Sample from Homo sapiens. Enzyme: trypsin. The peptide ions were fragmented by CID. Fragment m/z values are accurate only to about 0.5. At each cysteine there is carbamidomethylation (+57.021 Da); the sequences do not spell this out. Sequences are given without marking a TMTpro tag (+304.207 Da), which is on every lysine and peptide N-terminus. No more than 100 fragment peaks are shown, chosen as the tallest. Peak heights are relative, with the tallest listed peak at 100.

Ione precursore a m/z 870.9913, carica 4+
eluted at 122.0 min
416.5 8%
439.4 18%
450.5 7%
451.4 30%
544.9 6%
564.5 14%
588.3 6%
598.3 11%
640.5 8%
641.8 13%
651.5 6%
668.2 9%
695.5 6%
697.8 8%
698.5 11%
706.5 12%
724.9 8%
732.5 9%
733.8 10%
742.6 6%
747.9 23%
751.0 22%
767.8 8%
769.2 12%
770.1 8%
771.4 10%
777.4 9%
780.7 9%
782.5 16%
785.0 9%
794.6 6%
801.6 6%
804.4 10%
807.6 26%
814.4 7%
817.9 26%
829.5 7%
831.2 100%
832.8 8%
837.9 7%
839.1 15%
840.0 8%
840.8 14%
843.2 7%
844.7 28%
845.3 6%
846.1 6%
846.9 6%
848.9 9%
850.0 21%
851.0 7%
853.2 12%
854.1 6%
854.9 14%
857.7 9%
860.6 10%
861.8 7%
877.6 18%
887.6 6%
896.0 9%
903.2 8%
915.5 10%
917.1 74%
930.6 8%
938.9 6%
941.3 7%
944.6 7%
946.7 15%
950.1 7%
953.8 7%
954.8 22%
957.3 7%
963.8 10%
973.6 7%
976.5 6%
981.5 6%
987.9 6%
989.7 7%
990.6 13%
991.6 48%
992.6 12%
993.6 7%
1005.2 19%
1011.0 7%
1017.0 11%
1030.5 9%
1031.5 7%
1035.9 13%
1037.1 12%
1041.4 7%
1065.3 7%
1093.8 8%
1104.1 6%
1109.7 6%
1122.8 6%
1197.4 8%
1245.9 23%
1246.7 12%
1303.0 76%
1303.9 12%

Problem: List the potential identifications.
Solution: AVQEVCPPPAGDKLDSFAIPESLK (99%)

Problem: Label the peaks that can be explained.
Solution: 451.4: y1, 564.5: y2, 651.5: y3, 877.6: y5, 439.4: y5 2+, 990.6: y6, 1197.4: y17 2+, 1245.9: y18 2+, 831.2: y18 3+, 917.1: y20 3+, 732.5: b4, 991.6: b6, 1093.8: b15 2+, 1303.0: b19 2+, 992.6: b6 iso1